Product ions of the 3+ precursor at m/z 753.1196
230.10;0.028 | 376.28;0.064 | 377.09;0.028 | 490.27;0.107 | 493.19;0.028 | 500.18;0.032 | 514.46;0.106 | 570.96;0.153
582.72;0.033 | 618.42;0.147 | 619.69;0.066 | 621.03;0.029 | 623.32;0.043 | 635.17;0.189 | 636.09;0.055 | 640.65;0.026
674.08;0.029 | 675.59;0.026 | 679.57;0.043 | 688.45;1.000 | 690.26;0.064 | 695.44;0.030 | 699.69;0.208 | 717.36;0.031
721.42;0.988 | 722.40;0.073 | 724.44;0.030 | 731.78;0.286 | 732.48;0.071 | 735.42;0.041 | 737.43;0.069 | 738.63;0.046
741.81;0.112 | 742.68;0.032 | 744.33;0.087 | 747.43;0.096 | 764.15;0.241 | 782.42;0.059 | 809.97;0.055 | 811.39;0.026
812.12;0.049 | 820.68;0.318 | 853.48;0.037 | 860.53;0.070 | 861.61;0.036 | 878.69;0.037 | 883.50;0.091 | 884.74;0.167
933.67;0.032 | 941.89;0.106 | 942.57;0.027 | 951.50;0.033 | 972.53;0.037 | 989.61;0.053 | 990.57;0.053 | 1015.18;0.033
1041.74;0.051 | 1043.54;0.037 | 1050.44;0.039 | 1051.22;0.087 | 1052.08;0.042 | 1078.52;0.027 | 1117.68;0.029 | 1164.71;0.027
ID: [TMT6plex]-K[TMT6plex]ALQQLQEELQNK[TMT6plex] - secure
Modified residues: a TMT 6/10/11-plex tag on the N-terminus, a TMT 6/10/11-plex tag on K1 and a TMT 6/10/11-plex tag on K13
Calculated mass: 2256.3410 Da
Mass error: -1.8 ppm
Source protein: Myomegalin (PDE4DIP, Q5VU43)
Protein positions: 402-414
Protein's organism: Homo sapiens
Residues the ladder does not order: K1-L3
Annotation:
230.10;0.028 [n/a] | 376.28;0.064 [y1] | 377.09;0.028 [n/a] | 490.27;0.107 [y2] | 493.19;0.028 [n/a] | 500.18;0.032 [n/a] | 514.46;0.106 [b5^2] | 570.96;0.153 [b6^2]
582.72;0.033 [n/a] | 618.42;0.147 [y3] | 619.69;0.066 [n/a] | 621.03;0.029 [n/a] | 623.32;0.043 [n/a] | 635.17;0.189 [b7^2] | 636.09;0.055 [n/a] | 640.65;0.026 [n/a]
674.08;0.029 [n/a] | 675.59;0.026 [n/a] | 679.57;0.043 [n/a] | 688.45;1.000 [n/a] | 690.26;0.064 [n/a] | 695.44;0.030 [n/a] | 699.69;0.208 [b8^2] | 717.36;0.031 [n/a]
721.42;0.988 [n/a] | 722.40;0.073 [n/a] | 724.44;0.030 [n/a] | 731.78;0.286 [n/a] | 732.48;0.071 [n/a] | 735.42;0.041 [n/a] | 737.43;0.069 [n/a] | 738.63;0.046 [n/a]
741.81;0.112 [n/a] | 742.68;0.032 [n/a] | 744.33;0.087 [y10^2] | 747.43;0.096 [precursor-H2O^3] | 764.15;0.241 [b9^2] | 782.42;0.059 [n/a] | 809.97;0.055 [n/a] | 811.39;0.026 [n/a]
812.12;0.049 [n/a] | 820.68;0.318 [b10^2] | 853.48;0.037 [n/a] | 860.53;0.070 [y5] | 861.61;0.036 [y5+i] | 878.69;0.037 [n/a] | 883.50;0.091 [n/a] | 884.74;0.167 [b11^2]
933.67;0.032 [n/a] | 941.89;0.106 [b12^2] | 942.57;0.027 [n/a] | 951.50;0.033 [n/a] | 972.53;0.037 [y6-NH3] | 989.61;0.053 [y6] | 990.57;0.053 [n/a] | 1015.18;0.033 [n/a]
1041.74;0.051 [n/a] | 1043.54;0.037 [n/a] | 1050.44;0.039 [n/a] | 1051.22;0.087 [n/a] | 1052.08;0.042 [n/a] | 1078.52;0.027 [n/a] | 1117.68;0.029 [y7] | 1164.71;0.027 [n/a]

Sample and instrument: The sample was prepared from Homo sapiens. Recorded for this sample: fraction: 5. Peptides were produced with trypsin as the protease. MS/MS on Orbitrap Fusion Lumos, fragmentation by CID. Fragment m/z values are accurate only to about 0.5.